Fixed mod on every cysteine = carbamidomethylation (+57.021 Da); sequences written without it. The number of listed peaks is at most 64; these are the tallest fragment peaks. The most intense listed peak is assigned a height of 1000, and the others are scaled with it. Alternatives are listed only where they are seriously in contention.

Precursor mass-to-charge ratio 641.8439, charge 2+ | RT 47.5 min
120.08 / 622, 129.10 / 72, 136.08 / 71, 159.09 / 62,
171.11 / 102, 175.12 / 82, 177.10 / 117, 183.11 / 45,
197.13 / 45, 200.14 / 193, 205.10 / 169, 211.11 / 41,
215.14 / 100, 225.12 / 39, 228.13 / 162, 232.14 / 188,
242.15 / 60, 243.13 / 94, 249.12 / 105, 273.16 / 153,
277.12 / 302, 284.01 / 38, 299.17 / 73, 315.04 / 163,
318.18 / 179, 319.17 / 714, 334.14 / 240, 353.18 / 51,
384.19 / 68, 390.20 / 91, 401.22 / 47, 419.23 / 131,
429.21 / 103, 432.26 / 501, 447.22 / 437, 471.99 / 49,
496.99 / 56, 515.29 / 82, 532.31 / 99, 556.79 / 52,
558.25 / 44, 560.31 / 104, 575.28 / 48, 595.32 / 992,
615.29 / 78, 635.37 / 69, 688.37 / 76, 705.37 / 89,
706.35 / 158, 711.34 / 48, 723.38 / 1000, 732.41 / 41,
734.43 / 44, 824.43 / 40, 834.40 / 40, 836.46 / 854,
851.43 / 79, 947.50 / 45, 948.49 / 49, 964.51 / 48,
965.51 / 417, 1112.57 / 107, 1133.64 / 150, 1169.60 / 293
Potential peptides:
1) IGFELQYISGR, high
Modified residues: none
Molecular formula: C59H91N15O17
Calculated mass: 1281.6717 Da
Share of listed intensity explained: 82%
Bond coverage: 10 of 10
Protein: Epidermal growth factor-like protein 6 (EGFL6, Q8IUX8)
Protein's organism: Homo sapiens
Observed mass: 1281.673 Da
Residues whose order the peaks leave open: none
Fragment assignments:
120.08 / 622 (imm F), 129.10 / 72 (unknown), 136.08 / 71 (imm Y), 159.09 / 62 (unknown),
171.11 / 102 (b2), 175.12 / 82 (y1), 177.10 / 117 (internal-GF-CO), 183.11 / 45 (unknown),
197.13 / 45 (unknown), 200.14 / 193 (unknown), 205.10 / 169 (internal-GF), 211.11 / 41 (unknown),
215.14 / 100 (internal-EL-CO), 225.12 / 39 (internal-EL-H2O), 228.13 / 162 (unknown), 232.14 / 188 (y2),
242.15 / 60 (internal-LQ), 243.13 / 94 (internal-EL), 249.12 / 105 (internal-FE-CO), 273.16 / 153 (unknown),
277.12 / 302 (internal-FE), 284.01 / 38 (unknown), 299.17 / 73 (unknown), 315.04 / 163 (unknown),
318.18 / 179 (b3), 319.17 / 714 (y3), 334.14 / 240 (internal-GFE), 353.18 / 51 (unknown),
384.19 / 68 (unknown), 390.20 / 91 (internal-FEL), 401.22 / 47 (unknown), 419.23 / 131 (a4),
429.21 / 103 (b4-H2O), 432.26 / 501 (y4), 447.22 / 437 (b4), 471.99 / 49 (unknown),
496.99 / 56 (unknown), 515.29 / 82 (unknown), 532.31 / 99 (a5), 556.79 / 52 (y9++),
558.25 / 44 (unknown), 560.31 / 104 (b5), 575.28 / 48 (unknown), 595.32 / 992 (y5),
615.29 / 78 (unknown), 635.37 / 69 (unknown), 688.37 / 76 (b6), 705.37 / 89 (y6-H2O),
706.35 / 158 (y6-NH3), 711.34 / 48 (unknown), 723.38 / 1000 (y6), 732.41 / 41 (unknown),
734.43 / 44 (unknown), 824.43 / 40 (unknown), 834.40 / 40 (b7-NH3), 836.46 / 854 (y7),
851.43 / 79 (b7), 947.50 / 45 (b8-NH3), 948.49 / 49 (y8-NH3), 964.51 / 48 (b8),
965.51 / 417 (y8), 1112.57 / 107 (y9), 1133.64 / 150 (unknown), 1169.60 / 293 (y10)

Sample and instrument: The specimen is from Homo sapiens. For these spectra the fragmentation method was HCD.